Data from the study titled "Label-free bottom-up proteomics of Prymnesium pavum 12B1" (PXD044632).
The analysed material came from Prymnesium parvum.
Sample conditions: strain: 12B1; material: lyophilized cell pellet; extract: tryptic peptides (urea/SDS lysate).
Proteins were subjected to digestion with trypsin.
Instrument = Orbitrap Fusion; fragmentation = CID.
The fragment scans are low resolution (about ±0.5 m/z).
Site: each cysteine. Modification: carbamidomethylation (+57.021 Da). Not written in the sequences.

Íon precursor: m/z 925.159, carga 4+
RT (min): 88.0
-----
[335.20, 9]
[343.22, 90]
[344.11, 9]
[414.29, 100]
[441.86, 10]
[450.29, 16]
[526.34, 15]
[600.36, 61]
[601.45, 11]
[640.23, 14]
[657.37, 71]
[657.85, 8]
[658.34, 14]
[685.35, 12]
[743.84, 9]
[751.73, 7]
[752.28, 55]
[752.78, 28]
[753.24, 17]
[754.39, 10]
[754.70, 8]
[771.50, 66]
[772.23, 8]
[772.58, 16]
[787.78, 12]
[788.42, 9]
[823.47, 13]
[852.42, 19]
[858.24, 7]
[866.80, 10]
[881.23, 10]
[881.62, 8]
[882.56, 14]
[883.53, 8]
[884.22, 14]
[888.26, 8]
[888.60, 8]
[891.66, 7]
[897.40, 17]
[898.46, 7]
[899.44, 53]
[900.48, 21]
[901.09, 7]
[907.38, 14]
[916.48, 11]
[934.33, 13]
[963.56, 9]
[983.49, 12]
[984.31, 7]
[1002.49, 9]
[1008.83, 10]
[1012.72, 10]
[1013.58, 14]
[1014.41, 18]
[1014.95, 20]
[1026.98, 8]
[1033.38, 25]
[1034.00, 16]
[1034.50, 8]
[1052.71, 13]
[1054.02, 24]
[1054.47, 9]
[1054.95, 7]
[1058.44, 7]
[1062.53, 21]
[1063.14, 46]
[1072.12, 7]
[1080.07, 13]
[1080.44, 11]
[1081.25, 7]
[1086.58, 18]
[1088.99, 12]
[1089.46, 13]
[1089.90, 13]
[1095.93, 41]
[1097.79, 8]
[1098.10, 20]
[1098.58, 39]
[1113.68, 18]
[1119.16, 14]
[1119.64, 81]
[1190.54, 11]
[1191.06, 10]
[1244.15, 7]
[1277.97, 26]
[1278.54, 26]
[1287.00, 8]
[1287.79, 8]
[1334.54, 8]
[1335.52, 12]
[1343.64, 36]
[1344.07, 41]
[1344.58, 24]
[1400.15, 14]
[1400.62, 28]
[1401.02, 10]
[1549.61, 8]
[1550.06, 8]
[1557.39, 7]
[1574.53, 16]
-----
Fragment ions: 335.20 (a4+), 343.22 (y3+), 414.29 (y4+), 450.29 (y8++), 526.34 (b5+), 600.36 (y5+), 601.45 (y5+ 13C), 640.23 (b6+), 657.37 (y6+), 752.28 (b14++), 771.50 (y7+), 866.80 (b17++), 897.40 (b9+), 898.46 (b9+ 13C), 899.44 (y8+), 900.48 (y8+ 13C), 983.49 (y18++), 1034.00 (y19++), 1054.47 (b20++), 1058.44 (y30+++), 1062.53 (y20++), 1089.90 (b21++), 1098.10 (y21++), 1190.54 (y23++), 1287.00 (b25++), 1334.54 (b26-H2O++), 1343.64 (b26++), 1400.15 (b27++), 1549.61 (b30++), 1574.53 (b15+)
Best match: ASGFYNGAECTCNAAGTCQSAGHISIIQNGWAPAR - 0.99
Modifications: only the fixed ones | Bonds covered: 18 of 34 | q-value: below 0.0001 | Protein match: Uncharacterized protein (AB1Y20_022952, A0AB34JFN5) | Protein positions: 320-354 | Taxon: Prymnesium parvum | Order not shown by the fragments: A1-Y5, G7-E9, C10-C12, N13-A14, C18-S20, G22-S25, P33-R35